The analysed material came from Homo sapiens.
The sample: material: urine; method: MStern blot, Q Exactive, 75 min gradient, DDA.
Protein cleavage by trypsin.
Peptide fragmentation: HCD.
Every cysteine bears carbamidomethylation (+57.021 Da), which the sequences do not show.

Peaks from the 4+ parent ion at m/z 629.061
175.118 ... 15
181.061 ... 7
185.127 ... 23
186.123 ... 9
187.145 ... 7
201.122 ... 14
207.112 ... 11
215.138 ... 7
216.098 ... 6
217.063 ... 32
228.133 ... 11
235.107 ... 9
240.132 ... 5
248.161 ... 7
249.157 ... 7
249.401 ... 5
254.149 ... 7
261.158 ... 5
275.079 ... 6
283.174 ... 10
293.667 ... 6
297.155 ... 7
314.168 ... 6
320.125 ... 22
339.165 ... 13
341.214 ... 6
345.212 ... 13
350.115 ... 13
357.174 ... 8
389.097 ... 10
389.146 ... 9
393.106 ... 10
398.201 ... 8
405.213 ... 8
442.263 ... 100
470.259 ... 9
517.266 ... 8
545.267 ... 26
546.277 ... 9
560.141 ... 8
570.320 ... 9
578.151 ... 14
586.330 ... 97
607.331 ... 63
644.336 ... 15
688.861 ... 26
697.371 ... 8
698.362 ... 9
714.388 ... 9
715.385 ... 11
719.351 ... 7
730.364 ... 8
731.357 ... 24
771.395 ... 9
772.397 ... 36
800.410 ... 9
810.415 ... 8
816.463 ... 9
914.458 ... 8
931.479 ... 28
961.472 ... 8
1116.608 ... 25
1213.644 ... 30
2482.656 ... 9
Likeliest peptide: IASFSQNCDIYPGKDFVQPPTK via the M+1 peak [90%]
Chemical formula: C113H170N28O35S
Theoretical neutral mass: 2511.2104 Da
Explained intensity: 42%
Cleavages seen: 10 of 21
Neutral mass: 2512.215 Da (M+1 peak)
Stretches of unproven order: I1-A2, S3-I10, G13-K14, F16-V17, T21-K22
Fragment annotation: b(2) 185.127 | y(2) 248.161 | b(3)-18 254.149 | int PGK 283.174 | y(3) 345.212 | int CDI 389.146 | int PGKD 398.201 | y(4) 442.263 | int PGKDF 545.267 | y(5) 570.320 | y(11)^2 607.331 | int PGKDFV 644.336 | y(12)^2 688.861 | y(7) 816.463 | y(8)-17 914.458 | y(8) 931.479 | y(10) 1116.608 | y(11) 1213.644